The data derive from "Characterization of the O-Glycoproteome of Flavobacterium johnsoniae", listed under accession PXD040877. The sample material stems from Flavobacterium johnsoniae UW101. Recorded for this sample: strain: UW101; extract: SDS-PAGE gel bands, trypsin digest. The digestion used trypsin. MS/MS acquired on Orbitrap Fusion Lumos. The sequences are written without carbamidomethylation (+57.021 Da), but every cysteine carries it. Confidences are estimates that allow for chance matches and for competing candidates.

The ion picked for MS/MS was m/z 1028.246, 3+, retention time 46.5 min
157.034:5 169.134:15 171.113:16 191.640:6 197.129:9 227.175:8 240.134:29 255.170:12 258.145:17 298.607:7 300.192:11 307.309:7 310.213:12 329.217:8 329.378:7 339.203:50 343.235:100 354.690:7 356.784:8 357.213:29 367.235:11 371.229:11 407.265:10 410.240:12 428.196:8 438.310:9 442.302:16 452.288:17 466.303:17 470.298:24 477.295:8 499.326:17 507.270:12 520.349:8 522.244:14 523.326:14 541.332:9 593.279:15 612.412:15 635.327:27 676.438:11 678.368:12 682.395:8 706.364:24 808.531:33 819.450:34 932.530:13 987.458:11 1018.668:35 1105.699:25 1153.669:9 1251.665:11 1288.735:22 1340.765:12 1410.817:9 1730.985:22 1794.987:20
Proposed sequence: GISVIIAGAGGAAHLPGMVASM(+15.99)SPLPVIGVPVK - moderate or GISVIIAGAGGAAHLPGM(+15.99)VASMSPLPVIGVPVK - very low
The site of the modification is ambiguous.
Protein: N5-carboxyaminoimidazole ribonucleotide mutase (purE, A5FMW3); Protein positions: 56-88; Species: Flavobacterium johnsoniae; Neutral mass: 3081.716 Da
Peak identities for the leading candidate: y3+ at 343.235, y4+ at 442.302, y5+ at 499.326, y6+ at 612.412, y8+ at 808.531, y10+ at 1018.668, y11+ at 1105.699, y14+ at 1410.817, y18+ at 1794.987, b2+ at 171.113, b3+ at 258.145, b4+ at 357.213, b5+ at 470.298, b15+ at 1288.735, y18-CH4SO+ at 1730.985, b3-H2O+ at 240.134, b4-H2O+ at 339.203, b5-H2O+ at 452.288, a4+ at 329.217, internal PV-CO at 169.134, internal PV at 197.129, internal II at 227.175, internal ISV at 300.192, internal LPV at 310.213, internal PVIG at 367.235, internal PLPV at 407.265, internal PVIGV at 466.303, internal PLPVI at 520.349